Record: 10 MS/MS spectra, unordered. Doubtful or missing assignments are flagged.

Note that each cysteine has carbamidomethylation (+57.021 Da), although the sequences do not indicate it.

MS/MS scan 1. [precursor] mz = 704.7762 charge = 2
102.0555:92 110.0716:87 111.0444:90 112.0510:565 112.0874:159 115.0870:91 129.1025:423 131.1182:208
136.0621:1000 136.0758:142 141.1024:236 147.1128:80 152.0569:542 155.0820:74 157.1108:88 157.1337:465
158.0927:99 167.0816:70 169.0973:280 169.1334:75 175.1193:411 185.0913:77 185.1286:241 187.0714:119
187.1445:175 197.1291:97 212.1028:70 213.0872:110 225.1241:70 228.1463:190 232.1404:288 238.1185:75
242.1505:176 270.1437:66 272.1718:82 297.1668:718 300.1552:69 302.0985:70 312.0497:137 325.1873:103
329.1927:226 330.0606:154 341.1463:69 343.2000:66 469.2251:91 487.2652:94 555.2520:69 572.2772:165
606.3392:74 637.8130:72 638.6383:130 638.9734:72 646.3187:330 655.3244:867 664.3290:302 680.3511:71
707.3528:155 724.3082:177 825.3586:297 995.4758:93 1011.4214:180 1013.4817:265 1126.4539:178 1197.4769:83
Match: IADGETGS[Phospho]EYMR, probability 85%; or IADGET[Phospho]GSEYMR, probability 15%
Formula: C54H86N15O25PS
Precursor mass error: +0.1 ppm
Explained intensity: 22%
Observed mass: 1407.538 Da
Peak assignments under the best match: 102.0555 -> Imm-E; 112.0874 -> Imm-R-NH3; 136.0758 -> Imm-Y; 157.1108 -> y1-H2O; 157.1337 -> a2; 158.0927 -> y1-NH3; 175.1193 -> y1; 185.1286 -> b2; 300.1552 -> b3; 469.2251 -> y3; 724.3082 -> y6-H3PO4; 825.3586 -> y7-H3PO4; 1011.4214 -> y9-H3PO4; 1126.4539 -> y10-H3PO4; 1197.4769 -> y11-H3PO4

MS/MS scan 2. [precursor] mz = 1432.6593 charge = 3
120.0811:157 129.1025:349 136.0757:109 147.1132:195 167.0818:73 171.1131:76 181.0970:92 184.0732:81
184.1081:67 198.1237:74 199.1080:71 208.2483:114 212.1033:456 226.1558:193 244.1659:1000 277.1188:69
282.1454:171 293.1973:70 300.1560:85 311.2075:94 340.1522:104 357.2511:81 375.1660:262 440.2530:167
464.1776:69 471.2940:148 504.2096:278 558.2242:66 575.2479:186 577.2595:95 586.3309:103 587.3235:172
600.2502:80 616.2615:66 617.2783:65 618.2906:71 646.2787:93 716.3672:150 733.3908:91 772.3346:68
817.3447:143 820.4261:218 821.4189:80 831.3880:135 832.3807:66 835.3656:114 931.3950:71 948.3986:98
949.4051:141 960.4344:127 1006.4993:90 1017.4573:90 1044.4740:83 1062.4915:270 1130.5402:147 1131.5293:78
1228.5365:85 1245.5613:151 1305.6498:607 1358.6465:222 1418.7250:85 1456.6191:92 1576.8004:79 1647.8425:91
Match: KS[Phospho]IEFEDEGIDLPNYEAAGNMSGVASALPTTWSFDNIPK picked at isotope +2, probability 95%
Formula: C187H282N45O67PS
Explained intensity: 81%
Observed mass: 4294.956 Da (M+2 peak)
Peak assignments: 120.0811 -> Imm-F; 129.1025 -> y1-H2O; 136.0757 -> Imm-Y; 147.1132 -> y1; 171.1131 -> int. GI; 181.0970 -> int. PT-H2O; 184.1081 -> int. PN-CO; 198.1237 -> b2-H3PO4; 199.1080 -> int. PT; 212.1033 -> int. PN; 226.1558 -> y2-H2O; 244.1659 -> y2; 277.1188 -> int. EF; 282.1454 -> int. EGI-H2O; 300.1560 -> int. EGI; 311.2075 -> b3-H3PO4; 357.2511 -> y3; 375.1660 -> int. PNY; 440.2530 -> b4-H3PO4; 464.1776 -> int. SFDN; 471.2940 -> y4; 504.2096 -> int. PNYE; 558.2242 -> b9 2+; 575.2479 -> int. PNYEA; 586.3309 -> y5; 587.3235 -> b5-H3PO4; 646.2787 -> int. PNYEAA; 716.3672 -> b6-H3PO4; 733.3908 -> y6; 820.4261 -> y7; 821.4189 -> y7 13C; 831.3880 -> b7-H3PO4; 832.3807 -> b7-H3PO4 13C; 960.4344 -> b8-H3PO4; 1006.4993 -> y8; 1017.4573 -> b9-H3PO4; 1130.5402 -> b10-H3PO4; 1131.5293 -> b10-H3PO4 13C; 1228.5365 -> b10; 1245.5613 -> b11-H3PO4; 1305.6498 -> y11; 1358.6465 -> b12-H3PO4; 1418.7250 -> y12; 1456.6191 -> b12; 1576.8004 -> y14; 1647.8425 -> y15

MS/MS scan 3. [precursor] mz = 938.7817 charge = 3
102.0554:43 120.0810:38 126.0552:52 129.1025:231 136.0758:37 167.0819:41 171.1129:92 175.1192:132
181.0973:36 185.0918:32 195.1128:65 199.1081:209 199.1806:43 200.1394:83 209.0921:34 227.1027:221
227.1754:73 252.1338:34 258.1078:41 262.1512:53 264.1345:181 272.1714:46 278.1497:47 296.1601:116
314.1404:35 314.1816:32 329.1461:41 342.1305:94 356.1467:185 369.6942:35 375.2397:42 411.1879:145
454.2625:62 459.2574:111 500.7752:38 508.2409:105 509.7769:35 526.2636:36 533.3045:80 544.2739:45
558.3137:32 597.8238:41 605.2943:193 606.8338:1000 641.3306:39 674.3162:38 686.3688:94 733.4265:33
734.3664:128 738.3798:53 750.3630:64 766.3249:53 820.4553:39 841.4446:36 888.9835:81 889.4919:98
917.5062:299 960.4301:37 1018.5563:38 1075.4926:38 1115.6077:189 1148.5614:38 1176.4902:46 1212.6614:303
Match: no reliable match
Observed mass: 2813.323 Da

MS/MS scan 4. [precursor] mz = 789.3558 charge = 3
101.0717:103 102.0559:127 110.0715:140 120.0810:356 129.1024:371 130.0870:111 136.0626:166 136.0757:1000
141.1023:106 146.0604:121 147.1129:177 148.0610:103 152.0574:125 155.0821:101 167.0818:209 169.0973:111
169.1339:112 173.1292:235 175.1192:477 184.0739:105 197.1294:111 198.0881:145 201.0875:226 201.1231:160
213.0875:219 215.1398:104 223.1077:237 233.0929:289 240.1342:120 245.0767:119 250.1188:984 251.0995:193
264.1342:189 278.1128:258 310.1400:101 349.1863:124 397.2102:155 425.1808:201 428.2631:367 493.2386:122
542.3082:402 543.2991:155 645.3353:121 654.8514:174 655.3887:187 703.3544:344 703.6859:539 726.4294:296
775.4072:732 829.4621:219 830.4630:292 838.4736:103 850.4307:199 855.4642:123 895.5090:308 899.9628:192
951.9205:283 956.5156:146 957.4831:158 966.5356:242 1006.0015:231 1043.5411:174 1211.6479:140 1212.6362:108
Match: no reliable match
Observed mass: 2365.046 Da

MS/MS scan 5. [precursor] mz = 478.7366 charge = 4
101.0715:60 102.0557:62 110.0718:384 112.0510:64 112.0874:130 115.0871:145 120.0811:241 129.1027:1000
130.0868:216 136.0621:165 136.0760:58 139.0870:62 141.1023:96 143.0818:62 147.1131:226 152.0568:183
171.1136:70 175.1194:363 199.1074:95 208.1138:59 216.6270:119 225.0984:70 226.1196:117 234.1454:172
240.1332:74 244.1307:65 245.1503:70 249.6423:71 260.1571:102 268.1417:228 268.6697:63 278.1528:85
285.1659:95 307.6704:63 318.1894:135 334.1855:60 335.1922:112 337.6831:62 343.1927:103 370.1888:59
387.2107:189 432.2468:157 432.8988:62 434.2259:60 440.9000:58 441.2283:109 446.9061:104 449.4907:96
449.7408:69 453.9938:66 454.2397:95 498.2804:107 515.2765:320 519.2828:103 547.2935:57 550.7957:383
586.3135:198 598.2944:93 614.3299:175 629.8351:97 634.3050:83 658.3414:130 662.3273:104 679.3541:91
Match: not identified
Observed mass: 1910.917 Da

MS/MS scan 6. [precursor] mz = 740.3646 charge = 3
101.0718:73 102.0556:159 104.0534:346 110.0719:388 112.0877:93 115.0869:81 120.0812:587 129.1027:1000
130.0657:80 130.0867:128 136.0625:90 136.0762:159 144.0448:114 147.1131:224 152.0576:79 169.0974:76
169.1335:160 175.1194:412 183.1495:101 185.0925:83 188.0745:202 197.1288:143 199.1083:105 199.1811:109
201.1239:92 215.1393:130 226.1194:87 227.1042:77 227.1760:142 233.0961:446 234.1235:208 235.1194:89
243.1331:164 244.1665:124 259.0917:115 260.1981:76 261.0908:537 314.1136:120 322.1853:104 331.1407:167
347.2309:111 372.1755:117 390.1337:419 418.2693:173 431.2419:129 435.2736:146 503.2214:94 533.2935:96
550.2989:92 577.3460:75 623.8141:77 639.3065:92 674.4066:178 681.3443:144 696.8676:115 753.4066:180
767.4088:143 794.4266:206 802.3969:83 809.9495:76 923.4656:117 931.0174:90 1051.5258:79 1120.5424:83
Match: MEELLLAISRES[Phospho]PHDASLK, probability 90%; or MEELLLAIS[Phospho]RESPHDASLK, probability 10%
Formula: C92H156N25O34PS
Precursor mass error: +0.7 ppm
Explained intensity: 48%
Observed mass: 2218.072 Da
Peak assignments under the best match: 102.0556 -> Imm-E; 104.0534 -> Imm-M; 110.0719 -> Imm-H; 112.0877 -> Imm-R-NH3; 129.1027 -> y1-H2O; 130.0867 -> y1-NH3; 147.1131 -> y1; 201.1239 -> y4-NH3 2+; 233.0961 -> a2; 260.1981 -> y2; 261.0908 -> b2; 347.2309 -> y3; 372.1755 -> int. EEL; 390.1337 -> b3; 418.2693 -> y4; 503.2214 -> b4; 533.2935 -> y5; 696.8676 -> y13-H3PO4 2+; 753.4066 -> y14-H3PO4 2+; 767.4088 -> y7; 802.3969 -> y14 2+; 809.9495 -> y15-H3PO4 2+; 931.0174 -> y17-H3PO4 2+

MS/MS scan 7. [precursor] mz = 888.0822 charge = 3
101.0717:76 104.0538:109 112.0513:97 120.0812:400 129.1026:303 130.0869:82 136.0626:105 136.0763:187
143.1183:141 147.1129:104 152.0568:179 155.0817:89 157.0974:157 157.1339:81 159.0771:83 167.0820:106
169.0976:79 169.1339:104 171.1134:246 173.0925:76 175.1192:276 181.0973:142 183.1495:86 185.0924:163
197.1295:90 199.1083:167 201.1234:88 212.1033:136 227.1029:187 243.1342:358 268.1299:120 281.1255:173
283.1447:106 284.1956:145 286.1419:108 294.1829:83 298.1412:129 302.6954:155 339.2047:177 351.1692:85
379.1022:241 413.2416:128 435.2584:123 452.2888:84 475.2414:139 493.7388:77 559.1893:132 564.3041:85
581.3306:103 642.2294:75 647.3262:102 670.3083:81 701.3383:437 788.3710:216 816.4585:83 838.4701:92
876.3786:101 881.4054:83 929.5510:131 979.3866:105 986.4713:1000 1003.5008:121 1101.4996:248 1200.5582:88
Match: no peptide assigned
Observed mass: 2661.225 Da

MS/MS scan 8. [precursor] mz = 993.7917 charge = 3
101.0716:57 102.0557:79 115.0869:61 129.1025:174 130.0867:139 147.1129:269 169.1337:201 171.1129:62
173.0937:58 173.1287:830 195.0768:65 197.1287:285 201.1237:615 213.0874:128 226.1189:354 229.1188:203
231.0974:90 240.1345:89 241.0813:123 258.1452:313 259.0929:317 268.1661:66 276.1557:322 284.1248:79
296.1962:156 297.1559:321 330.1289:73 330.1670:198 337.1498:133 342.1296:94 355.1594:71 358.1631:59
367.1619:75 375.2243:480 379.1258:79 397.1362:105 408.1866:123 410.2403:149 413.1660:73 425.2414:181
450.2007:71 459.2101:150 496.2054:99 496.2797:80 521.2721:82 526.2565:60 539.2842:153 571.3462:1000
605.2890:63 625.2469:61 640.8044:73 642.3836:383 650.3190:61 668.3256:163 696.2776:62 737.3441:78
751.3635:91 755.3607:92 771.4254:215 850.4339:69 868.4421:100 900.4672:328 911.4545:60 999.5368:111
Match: not identified
Observed mass: 2978.353 Da

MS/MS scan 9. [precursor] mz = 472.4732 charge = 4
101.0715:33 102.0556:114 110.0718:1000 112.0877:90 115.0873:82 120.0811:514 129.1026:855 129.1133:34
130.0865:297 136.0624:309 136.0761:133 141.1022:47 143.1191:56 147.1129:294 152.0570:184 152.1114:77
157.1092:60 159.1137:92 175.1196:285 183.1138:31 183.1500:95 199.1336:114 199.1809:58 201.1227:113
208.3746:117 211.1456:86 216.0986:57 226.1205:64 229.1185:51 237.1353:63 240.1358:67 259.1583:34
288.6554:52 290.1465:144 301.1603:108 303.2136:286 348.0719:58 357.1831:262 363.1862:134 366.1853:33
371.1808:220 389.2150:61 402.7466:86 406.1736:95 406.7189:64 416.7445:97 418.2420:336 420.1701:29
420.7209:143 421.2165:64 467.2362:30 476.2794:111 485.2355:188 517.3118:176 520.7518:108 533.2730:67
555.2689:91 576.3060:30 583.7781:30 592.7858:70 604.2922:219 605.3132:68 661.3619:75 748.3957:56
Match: GSRPS[Phospho]HHVEASGSVDRK picked at isotope +1, probability 90%; or GS[Phospho]RPSHHVEASGSVDRK picked at isotope +1, probability 10%
Formula: C73H121N28O29P
Explained intensity: 57%
Observed mass: 1885.864 Da (M+1 peak)
Peak assignments under the best match: 102.0556 -> Imm-E; 110.0718 -> Imm-H; 112.0877 -> Imm-R-NH3; 129.1026 -> y1-H2O; 129.1133 -> Imm-R; 130.0865 -> y1-NH3; 147.1129 -> y1; 152.1114 -> y2 2+; 201.1227 -> int. VE-CO; 216.0986 -> int. ASG; 229.1185 -> int. VE; 237.1353 -> int. HV; 259.1583 -> y4 2+; 301.1603 -> b3; 303.2136 -> y2; 366.1853 -> y7-NH3 2+; 371.1808 -> b7-H3PO4 2+; 418.2420 -> y3; 420.1701 -> b7 2+; 420.7209 -> b8-H3PO4 2+; 421.2165 -> b8-H3PO4 2+ 13C; 467.2362 -> b5-H3PO4; 485.2355 -> b9-H3PO4 2+; 517.3118 -> y4; 520.7518 -> b10-H3PO4 2+; 604.2922 -> b6-H3PO4; 661.3619 -> y6; 748.3957 -> y7

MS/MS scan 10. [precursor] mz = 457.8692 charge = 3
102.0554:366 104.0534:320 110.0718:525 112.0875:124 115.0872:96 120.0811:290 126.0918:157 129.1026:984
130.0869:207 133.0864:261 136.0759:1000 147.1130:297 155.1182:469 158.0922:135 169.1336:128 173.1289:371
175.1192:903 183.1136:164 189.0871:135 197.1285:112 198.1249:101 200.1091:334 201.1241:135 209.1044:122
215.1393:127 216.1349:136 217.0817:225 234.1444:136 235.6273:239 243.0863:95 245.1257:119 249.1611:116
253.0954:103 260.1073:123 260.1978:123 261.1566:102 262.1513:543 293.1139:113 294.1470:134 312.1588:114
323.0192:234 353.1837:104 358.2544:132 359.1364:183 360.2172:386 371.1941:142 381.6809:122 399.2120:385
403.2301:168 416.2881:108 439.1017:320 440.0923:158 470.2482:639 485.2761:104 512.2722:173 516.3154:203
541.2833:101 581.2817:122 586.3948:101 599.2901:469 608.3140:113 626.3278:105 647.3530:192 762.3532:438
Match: S[Phospho]LSEIYEAHSR, probability 55%; or SLS[Phospho]EIYEAHSR, probability 40%
Observed mass: 1370.586 Da
Peak assignments under the best match: 102.0554 -> Imm-E; 110.0718 -> Imm-H; 112.0875 -> Imm-R-NH3; 136.0759 -> Imm-Y; 158.0922 -> y1-NH3; 173.1289 -> int. LS-CO; 175.1192 -> y1; 183.1136 -> b2-H3PO4; 189.0871 -> int. SE-CO; 200.1091 -> y3 2+; 201.1241 -> int. LS; 209.1044 -> int. AH; 217.0817 -> int. SE; 235.6273 -> y4 2+; 245.1257 -> y2-NH3; 253.0954 -> a2; 262.1513 -> y2; 293.1139 -> int. YE; 381.6809 -> y6 2+; 399.2120 -> y3; 470.2482 -> y4; 512.2722 -> b5-H3PO4; 581.2817 -> y5-H2O; 599.2901 -> y5; 762.3532 -> y6

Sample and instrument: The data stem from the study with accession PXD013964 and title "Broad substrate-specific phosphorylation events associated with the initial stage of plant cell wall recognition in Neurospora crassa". The specimen is from Neurospora crassa. MS/MS acquired on Q Exactive.